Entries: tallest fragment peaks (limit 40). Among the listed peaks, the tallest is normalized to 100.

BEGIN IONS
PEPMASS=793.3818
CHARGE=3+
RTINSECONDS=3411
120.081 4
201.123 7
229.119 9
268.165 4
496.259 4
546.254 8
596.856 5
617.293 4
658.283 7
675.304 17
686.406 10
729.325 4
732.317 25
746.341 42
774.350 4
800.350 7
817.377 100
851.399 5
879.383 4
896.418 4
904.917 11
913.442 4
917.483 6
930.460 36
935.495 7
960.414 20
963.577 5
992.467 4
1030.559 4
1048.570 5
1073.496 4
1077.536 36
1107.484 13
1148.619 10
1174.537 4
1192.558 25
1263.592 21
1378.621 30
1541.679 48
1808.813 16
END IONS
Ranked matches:
#1 DLLPMPGIYDADFIAANQEER (0.99)
Chemical formula: C105H160N26O35S; Calculated mass: 2377.1260 Da; Explained intensity: 74%; Protein: inositol-3-phosphate synthase (PPAR00522_LOCUS19933, A0A7S0VHK9)
Fragment ions:
675.304	y5
746.341	y6
817.377	y7
930.460	y8
1077.536	y9
1192.558	y10
1263.592	y11
1378.621	y12
1541.679	y13
904.917	y16^2+
229.119	b2
658.283	y5-NH3
800.350	y7-NH3
913.442	y8-NH3
1174.537	y10-H2O
896.418	y16-NH3^2+
201.123	a2
268.165	PGI internal
496.259	PMPGI internal
546.254	PGIYD internal
617.293	PGIYDA internal
120.081	Imm-F

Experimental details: The sample was prepared from Polytomella sp. SAG 198.80. Sample details: strain: SAG 198.80; material: cells; medium: HBP medium with butyrate (1 gC/L); time: exponential growth phase. Protease used: trypsin. Recorded on Q Exactive HF.